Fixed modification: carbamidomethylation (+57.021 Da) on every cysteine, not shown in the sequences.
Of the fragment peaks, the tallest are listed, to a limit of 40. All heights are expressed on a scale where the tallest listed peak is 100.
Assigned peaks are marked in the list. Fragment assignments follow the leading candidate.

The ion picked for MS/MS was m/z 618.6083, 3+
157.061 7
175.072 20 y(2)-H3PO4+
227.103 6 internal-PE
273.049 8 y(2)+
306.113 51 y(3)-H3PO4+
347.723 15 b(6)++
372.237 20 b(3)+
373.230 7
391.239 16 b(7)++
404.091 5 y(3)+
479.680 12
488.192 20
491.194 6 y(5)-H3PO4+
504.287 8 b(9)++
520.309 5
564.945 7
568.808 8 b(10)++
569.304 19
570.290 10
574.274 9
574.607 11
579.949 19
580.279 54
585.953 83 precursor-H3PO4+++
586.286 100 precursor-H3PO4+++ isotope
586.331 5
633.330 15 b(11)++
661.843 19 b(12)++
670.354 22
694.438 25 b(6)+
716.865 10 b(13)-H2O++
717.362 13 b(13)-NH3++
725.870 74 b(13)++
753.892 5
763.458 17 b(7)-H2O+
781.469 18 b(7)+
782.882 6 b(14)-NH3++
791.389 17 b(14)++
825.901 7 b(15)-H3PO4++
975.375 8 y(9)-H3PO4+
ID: SKRPPKSPEEEGQMS(+79.97)S
Chance of being right: 0.75
Also possible: SKRPPKSPEEEGQMSS(+79.97), probability 0.25
Observed mass: 1852.803 Da

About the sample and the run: Species in the dataset: Saccharomyces cerevisiae and Homo sapiens. Sample details: extract: phosphopeptides (Fe(III)-IMAC enrichment). Acquisition was done on Orbitrap Fusion Lumos.